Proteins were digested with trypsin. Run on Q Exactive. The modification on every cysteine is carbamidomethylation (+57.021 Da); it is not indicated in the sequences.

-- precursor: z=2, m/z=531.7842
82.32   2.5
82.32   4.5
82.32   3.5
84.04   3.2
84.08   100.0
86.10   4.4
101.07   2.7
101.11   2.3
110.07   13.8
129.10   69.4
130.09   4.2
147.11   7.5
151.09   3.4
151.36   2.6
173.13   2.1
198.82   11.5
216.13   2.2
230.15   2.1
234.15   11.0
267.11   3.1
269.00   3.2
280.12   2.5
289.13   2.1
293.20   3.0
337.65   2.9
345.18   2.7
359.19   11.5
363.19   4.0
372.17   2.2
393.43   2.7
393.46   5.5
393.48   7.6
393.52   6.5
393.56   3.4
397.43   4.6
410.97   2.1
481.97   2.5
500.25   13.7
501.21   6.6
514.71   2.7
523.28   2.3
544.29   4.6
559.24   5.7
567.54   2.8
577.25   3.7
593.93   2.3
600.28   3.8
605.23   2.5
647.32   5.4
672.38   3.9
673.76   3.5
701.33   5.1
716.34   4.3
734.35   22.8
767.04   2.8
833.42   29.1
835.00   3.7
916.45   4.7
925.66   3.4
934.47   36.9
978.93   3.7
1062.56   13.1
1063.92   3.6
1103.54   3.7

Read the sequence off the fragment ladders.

The neutral mass of the precursor (m/z 531.7842, 2+) is 1061.554 Da.

The y-ion series, read from the C-terminus, with a start of 19.018 (water plus a proton):
y1 147.11: +128.09 = K
y2 234.15: +87.04 = S
y3 363.19: +129.04 = E
y4 500.25: +137.06 = H
y5 647.32: +147.07 = F
y6 734.35: +87.03 = S
y7 833.42: +99.07 = V
y8 934.47: +101.05 = T
Going from the last y ion to the whole peptide (MH+): 128.09 = K

b ions read from the N-terminal end; the starting point is a proton (1.007):
b2 230.15: +229.14 = a gap that may be K + T (this step gives no order)
b? 916.45: +686.30 = a gap (residues unknown)
MH+ less water exceeds the last b ion by 128.10, corresponding to K

So the match is KTVSFHESK, and its mass works out to 1061.551 Da.

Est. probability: 99%
Fragment matches: 84.08 = imm K-17, 129.10 = y1-18, 934.47 = y8, 833.42 = y7, 734.35 = y6, 110.07 = imm H, 500.25 = y4, 1062.56 = prec, 234.15 = y2, 147.11 = y1, 501.21 = internal SFHE, 647.32 = y5, 916.45 = b8, 716.34 = y6-18, 130.09 = y1-17, 363.19 = y3, 84.04 = imm E-18, 345.18 = y3-18, 101.11 = a1, 216.13 = y2-18, 372.17 = internal SFH, 230.15 = b2